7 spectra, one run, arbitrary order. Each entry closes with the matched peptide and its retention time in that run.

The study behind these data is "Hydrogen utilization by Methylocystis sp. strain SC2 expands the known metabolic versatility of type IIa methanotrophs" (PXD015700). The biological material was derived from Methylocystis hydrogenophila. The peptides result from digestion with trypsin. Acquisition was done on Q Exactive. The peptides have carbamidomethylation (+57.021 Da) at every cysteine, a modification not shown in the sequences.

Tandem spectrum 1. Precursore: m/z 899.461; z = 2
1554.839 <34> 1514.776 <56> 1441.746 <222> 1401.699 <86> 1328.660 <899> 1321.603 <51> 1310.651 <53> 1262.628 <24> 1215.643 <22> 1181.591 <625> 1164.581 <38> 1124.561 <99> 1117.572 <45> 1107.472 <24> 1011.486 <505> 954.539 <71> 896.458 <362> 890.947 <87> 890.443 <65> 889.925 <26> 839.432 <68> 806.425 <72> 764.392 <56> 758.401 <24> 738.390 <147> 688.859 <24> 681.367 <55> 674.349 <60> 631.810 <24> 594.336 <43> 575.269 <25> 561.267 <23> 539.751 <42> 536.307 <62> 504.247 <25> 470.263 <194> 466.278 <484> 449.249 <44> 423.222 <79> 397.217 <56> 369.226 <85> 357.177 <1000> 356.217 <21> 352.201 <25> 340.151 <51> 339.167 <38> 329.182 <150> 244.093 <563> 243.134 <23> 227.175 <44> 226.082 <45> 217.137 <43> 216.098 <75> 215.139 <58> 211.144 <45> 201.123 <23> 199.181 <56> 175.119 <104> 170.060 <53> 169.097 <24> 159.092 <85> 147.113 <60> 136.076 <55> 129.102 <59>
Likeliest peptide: NELIFGLN[+0.9840]GTGSQPPPR [99%]
Peak identities:
  175.119 y1
  369.226 y3
  466.278 y4
  594.336 y5
  681.367 y6
  738.390 y7
  839.432 y8
  896.458 y9
  1011.486 y10
  1124.561 y11
  1181.591 y12
  1328.660 y13
  1441.746 y14
  1554.839 y15
  244.093 b2
  357.177 b3
  470.263 b4
  674.349 b6
  352.201 y3-NH3
  449.249 y4-NH3
  1310.651 y13-H2O
  226.082 b2-H2O
  339.167 b3-H2O
  340.151 b3-NH3
  216.098 a2
  329.182 a3
  890.947 p-NH3²⁺
  199.181 internal LI-CO
  215.139 internal EL-CO
  227.175 internal LI
  243.134 internal EL
  356.217 internal ELI
Retention time: 77.4 min

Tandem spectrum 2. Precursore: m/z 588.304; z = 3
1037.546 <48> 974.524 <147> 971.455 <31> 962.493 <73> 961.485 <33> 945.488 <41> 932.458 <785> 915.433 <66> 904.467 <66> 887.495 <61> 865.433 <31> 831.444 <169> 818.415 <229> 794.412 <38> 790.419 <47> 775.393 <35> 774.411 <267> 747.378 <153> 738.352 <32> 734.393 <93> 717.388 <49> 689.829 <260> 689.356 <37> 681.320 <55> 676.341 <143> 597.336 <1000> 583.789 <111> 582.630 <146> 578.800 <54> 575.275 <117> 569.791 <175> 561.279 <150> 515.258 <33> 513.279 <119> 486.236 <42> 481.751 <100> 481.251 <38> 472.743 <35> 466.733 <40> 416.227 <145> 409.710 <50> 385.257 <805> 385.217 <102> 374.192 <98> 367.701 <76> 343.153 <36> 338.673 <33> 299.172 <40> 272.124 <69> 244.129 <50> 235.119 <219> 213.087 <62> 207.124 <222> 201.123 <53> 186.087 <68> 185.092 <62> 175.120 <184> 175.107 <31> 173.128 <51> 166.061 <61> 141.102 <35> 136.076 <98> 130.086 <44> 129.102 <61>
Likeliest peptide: RIDQYAANPHPDPIR [99%]
Peak identities:
  175.120 y1
  385.257 y3
  597.336 y5
  299.172 y5²⁺
  734.393 y6
  367.701 y6²⁺
  831.444 y7
  416.227 y7²⁺
  945.488 y8
  385.217 b3
  513.279 b4
  676.341 b5
  338.673 b5²⁺
  747.378 b6
  374.192 b6²⁺
  818.415 b7
  409.710 b7²⁺
  932.458 b8
  466.733 b8²⁺
  515.258 b9²⁺
  583.789 b10²⁺
  689.829 b12²⁺
  738.352 b13²⁺
  915.433 b8-NH3
  575.275 b10-NH3²⁺
  681.320 b12-NH3²⁺
  790.419 a7
  904.467 a8
  582.630 p-NH3³⁺
  185.092 internal PD-CO
  186.087 internal AN
  207.124 internal PH-CO
  213.087 internal PD
  235.119 internal PH
  136.076 Imm-Y
Retention time: 35.7 min

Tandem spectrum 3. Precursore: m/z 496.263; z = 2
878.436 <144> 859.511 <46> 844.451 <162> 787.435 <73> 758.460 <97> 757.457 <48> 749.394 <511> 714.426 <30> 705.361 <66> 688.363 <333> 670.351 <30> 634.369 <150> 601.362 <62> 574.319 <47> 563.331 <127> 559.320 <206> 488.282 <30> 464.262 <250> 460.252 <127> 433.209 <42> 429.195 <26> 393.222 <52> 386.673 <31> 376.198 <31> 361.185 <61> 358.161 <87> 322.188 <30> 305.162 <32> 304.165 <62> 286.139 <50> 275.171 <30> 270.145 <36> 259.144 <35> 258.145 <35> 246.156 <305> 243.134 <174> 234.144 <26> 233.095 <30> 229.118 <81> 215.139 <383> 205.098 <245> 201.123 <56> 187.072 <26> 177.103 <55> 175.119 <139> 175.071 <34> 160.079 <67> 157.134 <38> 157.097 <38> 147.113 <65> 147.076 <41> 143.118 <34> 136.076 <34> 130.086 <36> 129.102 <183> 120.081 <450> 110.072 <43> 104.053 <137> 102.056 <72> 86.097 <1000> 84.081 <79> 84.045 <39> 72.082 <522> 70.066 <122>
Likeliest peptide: FGVQ[+0.9840]VVDAR [99%]
Peak identities:
  175.119 y1
  246.156 y2
  361.185 y3
  460.252 y4
  559.320 y5
  688.363 y6
  787.435 y7
  844.451 y8
  205.098 b2
  304.165 b3
  433.209 b4
  670.351 y6-H2O
  177.103 a2
  286.139 internal GVQ[+0.9840]
  72.082 Imm-V
  120.081 Imm-F
Retention time: 53.1 min

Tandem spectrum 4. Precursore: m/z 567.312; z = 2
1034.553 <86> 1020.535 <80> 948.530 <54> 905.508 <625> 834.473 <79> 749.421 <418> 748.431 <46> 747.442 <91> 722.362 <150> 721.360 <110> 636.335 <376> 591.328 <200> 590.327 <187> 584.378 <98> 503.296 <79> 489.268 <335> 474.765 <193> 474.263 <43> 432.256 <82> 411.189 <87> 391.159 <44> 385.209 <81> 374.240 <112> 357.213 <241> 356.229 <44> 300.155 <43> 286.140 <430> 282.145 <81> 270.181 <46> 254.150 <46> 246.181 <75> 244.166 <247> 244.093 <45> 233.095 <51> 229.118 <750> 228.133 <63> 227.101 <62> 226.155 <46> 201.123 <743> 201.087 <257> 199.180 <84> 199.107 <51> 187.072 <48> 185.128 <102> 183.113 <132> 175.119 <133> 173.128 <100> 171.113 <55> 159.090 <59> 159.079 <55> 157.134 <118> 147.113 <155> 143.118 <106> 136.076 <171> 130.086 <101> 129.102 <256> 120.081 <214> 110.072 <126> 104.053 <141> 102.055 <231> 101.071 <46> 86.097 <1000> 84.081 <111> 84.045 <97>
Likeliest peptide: VEGVIFN[+0.9840]QVK [98%]
Peak identities:
  147.113 y1
  246.181 y2
  374.240 y3
  489.268 y4
  636.335 y5
  749.421 y6
  905.508 y8
  1034.553 y9
  229.118 b2
  286.140 b3
  385.209 b4
  129.102 y1-H2O
  130.086 y1-NH3
  356.229 y3-H2O
  357.213 y3-NH3
  201.123 a2
  187.072 internal EG
  228.133 internal QV
  244.093 internal N[+0.9840]Q
  270.181 internal GVI
  391.159 internal FN[+0.9840]Q
  84.045 Imm-E-H2O
  84.081 Imm-K-NH3
  86.097 Imm-L/I
  101.071 Imm-Q
  102.055 Imm-E
  120.081 Imm-F
Retention time: 59.6 min

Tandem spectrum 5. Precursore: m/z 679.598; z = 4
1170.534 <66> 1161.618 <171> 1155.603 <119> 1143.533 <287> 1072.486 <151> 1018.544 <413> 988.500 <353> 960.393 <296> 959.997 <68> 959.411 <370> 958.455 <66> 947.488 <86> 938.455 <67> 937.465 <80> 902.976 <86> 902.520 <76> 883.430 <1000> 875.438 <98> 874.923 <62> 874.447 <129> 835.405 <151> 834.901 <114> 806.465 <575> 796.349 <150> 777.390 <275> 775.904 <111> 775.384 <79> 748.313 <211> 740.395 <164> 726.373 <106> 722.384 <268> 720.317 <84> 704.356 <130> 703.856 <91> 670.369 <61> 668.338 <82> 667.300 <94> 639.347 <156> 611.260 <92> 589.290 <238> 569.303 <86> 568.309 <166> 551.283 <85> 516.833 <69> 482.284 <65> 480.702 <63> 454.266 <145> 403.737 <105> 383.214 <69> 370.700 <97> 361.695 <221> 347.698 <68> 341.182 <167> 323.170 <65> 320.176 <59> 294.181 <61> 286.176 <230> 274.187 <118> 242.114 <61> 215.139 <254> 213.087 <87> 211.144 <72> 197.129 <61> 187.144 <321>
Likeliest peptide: PGSVINATPLPDFGGHHPDPNLVHAR [99%]
Peak identities:
  383.214 y3
  482.284 y4
  806.465 y7
  403.737 y7²⁺
  1018.544 y9
  1155.603 y10
  703.856 y13²⁺
  777.390 y14²⁺
  834.901 y15²⁺
  883.430 y16²⁺
  589.290 y16³⁺
  988.500 y18²⁺
  242.114 b3
  341.182 b4
  454.266 b5
  568.309 b6
  639.347 b7
  740.395 b8
  569.303 y10-H2O²⁺
  874.923 y16-NH3²⁺
  323.170 b4-H2O
  551.283 b6-NH3
  722.384 b8-H2O
  211.144 internal PL
  213.087 internal PD
  611.260 internal PDFGGH
  704.356 y13²⁺ 13C
  835.405 y15²⁺ 13C
Retention time: 66.6 min

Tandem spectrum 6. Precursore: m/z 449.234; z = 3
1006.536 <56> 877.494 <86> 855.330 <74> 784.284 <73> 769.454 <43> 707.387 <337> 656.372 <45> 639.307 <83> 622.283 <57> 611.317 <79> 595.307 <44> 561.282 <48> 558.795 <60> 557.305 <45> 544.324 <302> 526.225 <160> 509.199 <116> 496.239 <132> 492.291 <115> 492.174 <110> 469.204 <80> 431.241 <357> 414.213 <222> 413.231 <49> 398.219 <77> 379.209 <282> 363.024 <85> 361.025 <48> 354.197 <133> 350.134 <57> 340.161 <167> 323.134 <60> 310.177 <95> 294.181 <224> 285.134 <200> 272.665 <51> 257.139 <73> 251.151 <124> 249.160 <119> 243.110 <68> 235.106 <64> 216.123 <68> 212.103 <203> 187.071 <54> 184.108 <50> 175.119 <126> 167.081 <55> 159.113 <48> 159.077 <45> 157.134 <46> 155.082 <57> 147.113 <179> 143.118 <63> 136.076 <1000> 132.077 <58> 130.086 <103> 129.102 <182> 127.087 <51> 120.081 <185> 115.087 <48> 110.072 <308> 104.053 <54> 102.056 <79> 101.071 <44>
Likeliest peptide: PNQEGLYLHFK [99%]
Peak identities:
  147.113 y1
  294.181 y2
  431.241 y3
  216.123 y3²⁺
  544.324 y4
  272.665 y4²⁺
  707.387 y5
  354.197 y5²⁺
  877.494 y7
  1006.536 y8
  212.103 b2
  340.161 b3
  469.204 b4
  526.225 b5
  639.307 b6
  129.102 y1-H2O
  130.086 y1-NH3
  413.231 y3-H2O
  414.213 y3-NH3
  558.795 y9-H2O²⁺
  323.134 b3-NH3
  509.199 b5-NH3
  622.283 b6-NH3
  184.108 a2
  611.317 a6
  159.077 internal EG-CO
  187.071 internal EG
  243.110 internal NQ
  251.151 internal LH
  257.139 internal HF-CO
  285.134 internal HF
  398.219 internal LHF
  561.282 internal YLHF
  101.071 Imm-Q
  102.056 Imm-E
  110.072 Imm-H
  120.081 Imm-F
  136.076 Imm-Y
Retention time: 55.9 min

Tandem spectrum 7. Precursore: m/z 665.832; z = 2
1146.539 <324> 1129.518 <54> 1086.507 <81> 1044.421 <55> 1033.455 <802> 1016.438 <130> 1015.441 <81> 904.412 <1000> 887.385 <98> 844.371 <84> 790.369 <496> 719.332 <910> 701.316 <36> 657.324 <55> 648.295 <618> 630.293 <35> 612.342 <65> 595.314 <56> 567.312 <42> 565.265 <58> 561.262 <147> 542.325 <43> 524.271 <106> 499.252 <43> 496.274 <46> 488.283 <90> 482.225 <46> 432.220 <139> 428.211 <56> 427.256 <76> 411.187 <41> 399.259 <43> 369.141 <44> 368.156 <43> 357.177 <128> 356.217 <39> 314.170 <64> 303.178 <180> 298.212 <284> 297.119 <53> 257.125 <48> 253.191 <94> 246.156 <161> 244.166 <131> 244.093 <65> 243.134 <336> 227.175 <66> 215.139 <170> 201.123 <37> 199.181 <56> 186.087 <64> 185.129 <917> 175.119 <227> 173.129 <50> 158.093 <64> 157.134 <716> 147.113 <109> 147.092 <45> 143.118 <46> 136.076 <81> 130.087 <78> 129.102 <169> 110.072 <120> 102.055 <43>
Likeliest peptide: ALLENAASEQ[+0.9840]GAR [99%]
Peak identities:
  175.119 y1
  246.156 y2
  303.178 y3
  432.220 y4
  561.262 y5
  648.295 y6
  719.332 y7
  790.369 y8
  904.412 y9
  1033.455 y10
  1146.539 y11
  185.129 b2
  298.212 b3
  427.256 b4
  612.342 b6
  158.093 y1-NH3
  701.316 y7-H2O
  887.385 y9-NH3
  1015.441 y10-H2O
  1016.438 y10-NH3
  1129.518 y11-NH3
  565.265 y11-NH3²⁺
  524.271 b5-NH3
  595.314 b6-NH3
  157.134 a2
  399.259 a4
  657.324 p-NH3²⁺
  186.087 internal NA
  199.181 internal LL-CO
  215.139 internal LE-CO
  227.175 internal LL
  243.134 internal LE
  244.093 internal EN
  257.125 internal NAA
  356.217 internal LLE
  357.177 internal LEN
  428.211 internal LENA
  102.055 Imm-E
Retention time: 39.0 min